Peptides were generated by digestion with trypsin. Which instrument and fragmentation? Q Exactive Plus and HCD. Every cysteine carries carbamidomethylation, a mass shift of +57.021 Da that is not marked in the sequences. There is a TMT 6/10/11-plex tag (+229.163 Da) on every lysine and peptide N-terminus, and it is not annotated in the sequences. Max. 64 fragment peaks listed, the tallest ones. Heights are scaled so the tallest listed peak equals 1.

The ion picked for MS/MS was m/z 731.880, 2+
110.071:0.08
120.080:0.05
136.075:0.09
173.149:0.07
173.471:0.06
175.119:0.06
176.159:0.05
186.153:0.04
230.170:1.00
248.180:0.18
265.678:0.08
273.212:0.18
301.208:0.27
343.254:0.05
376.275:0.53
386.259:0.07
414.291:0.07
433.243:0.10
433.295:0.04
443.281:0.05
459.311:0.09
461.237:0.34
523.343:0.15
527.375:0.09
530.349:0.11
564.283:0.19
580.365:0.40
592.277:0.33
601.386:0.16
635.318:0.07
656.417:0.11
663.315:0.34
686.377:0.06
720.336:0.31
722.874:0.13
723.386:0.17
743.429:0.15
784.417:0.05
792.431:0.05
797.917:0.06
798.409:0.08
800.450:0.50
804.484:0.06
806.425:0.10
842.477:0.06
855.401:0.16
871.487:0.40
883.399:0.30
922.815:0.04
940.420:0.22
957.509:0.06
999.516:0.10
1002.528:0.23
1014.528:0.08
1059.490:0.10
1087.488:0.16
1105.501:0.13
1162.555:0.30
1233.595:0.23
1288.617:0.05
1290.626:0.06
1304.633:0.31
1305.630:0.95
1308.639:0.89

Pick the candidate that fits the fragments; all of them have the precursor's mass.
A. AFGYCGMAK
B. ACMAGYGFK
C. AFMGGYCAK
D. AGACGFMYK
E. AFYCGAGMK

Candidate B. b and y ions matched in the spectrum: 4 for A, 16 for B, 4 for C, 4 for D and 4 for E.

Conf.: 0.99
Peak annotations: 120.080 imm(F) | 136.075 imm(Y) | 230.170 whole tag | 273.212 a(1) | 301.208 b(1) | 376.275 y(1) | 433.243 a(2) | 461.237 b(2) | 523.343 y(2) | 564.283 a(3) | 580.365 y(3) | 592.277 b(3) | 635.318 a(4) | 663.315 b(4) | 720.336 b(5) | 722.874 p-H2O++ | 743.429 y(4) | 800.450 y(5) | 855.401 a(6) | 871.487 y(6) | 883.399 b(6) | 940.420 b(7) | 1002.528 y(7) | 1059.490 a(8) | 1087.488 b(8) | 1162.555 y(8)